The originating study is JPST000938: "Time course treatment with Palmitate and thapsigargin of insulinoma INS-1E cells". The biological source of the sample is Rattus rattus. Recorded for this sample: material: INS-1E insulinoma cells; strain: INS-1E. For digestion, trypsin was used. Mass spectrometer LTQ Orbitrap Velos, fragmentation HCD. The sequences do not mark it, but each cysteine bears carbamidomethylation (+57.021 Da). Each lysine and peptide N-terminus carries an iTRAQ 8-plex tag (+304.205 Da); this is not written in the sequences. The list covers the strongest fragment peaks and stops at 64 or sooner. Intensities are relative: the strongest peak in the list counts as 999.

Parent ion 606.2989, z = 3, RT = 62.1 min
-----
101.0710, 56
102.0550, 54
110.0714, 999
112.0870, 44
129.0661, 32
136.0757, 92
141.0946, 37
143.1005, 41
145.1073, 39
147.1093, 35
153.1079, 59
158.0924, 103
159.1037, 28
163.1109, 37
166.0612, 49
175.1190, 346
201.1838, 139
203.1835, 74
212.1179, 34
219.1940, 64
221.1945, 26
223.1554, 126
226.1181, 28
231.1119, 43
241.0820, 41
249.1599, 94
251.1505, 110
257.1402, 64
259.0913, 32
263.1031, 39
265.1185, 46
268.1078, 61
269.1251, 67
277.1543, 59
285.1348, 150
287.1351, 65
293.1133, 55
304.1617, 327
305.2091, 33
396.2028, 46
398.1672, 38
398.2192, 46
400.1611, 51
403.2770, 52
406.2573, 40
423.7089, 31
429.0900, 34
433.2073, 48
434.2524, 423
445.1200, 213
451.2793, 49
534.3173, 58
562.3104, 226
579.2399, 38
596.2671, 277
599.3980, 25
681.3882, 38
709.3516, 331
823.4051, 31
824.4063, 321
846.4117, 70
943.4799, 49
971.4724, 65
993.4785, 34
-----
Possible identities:
1. EQFDFHLYEER (99%)
Modifications: only the fixed ones | Theoretical neutral mass: 1815.8735 Da | Precursor mass error: +0.8 ppm | Explained intensity: 79% | Source protein: Multiple C2 and transmembrane domain-containing protein 1 (Mctp1, D4ABL6)
Assignments:
-----
101.0710, 56 = immonium Q
102.0550, 54 = immonium E
110.0714, 999 = immonium H
112.0870, 44 = immonium R-17
129.0661, 32 = ?
136.0757, 92 = immonium Y
141.0946, 37 = ?
143.1005, 41 = ?
145.1073, 39 = ?
147.1093, 35 = ?
153.1079, 59 = ?
158.0924, 103 = y1-17
159.1037, 28 = ?
163.1109, 37 = ?
166.0612, 49 = ?
175.1190, 346 = y1
201.1838, 139 = ?
203.1835, 74 = ?
212.1179, 34 = ?
219.1940, 64 = ?
221.1945, 26 = ?
223.1554, 126 = int HL-28
226.1181, 28 = ?
231.1119, 43 = ?
241.0820, 41 = int EE-18
249.1599, 94 = int LY-28
251.1505, 110 = int HL
257.1402, 64 = int FH-28
259.0913, 32 = int EE
263.1031, 39 = int FD
265.1185, 46 = int YE-28
268.1078, 61 = ?
269.1251, 67 = ?
277.1543, 59 = int LY
285.1348, 150 = int FH
287.1351, 65 = y2-17
293.1133, 55 = int YE
304.1617, 327 = y2
305.2091, 33 = cleaved tag
396.2028, 46 = ?
398.1672, 38 = ?
398.2192, 46 = int FHL
400.1611, 51 = int DFH
403.2770, 52 = ?
406.2573, 40 = a1
423.7089, 31 = y6^2
429.0900, 34 = ?
433.2073, 48 = y3
434.2524, 423 = b1
445.1200, 213 = ?
451.2793, 49 = ?
534.3173, 58 = a2
562.3104, 226 = b2
579.2399, 38 = y4-17
596.2671, 277 = y4
599.3980, 25 = ?
681.3882, 38 = a3
709.3516, 331 = y5
823.4051, 31 = ?
824.4063, 321 = b4
846.4117, 70 = y6
943.4799, 49 = a5
971.4724, 65 = b5
993.4785, 34 = y7
-----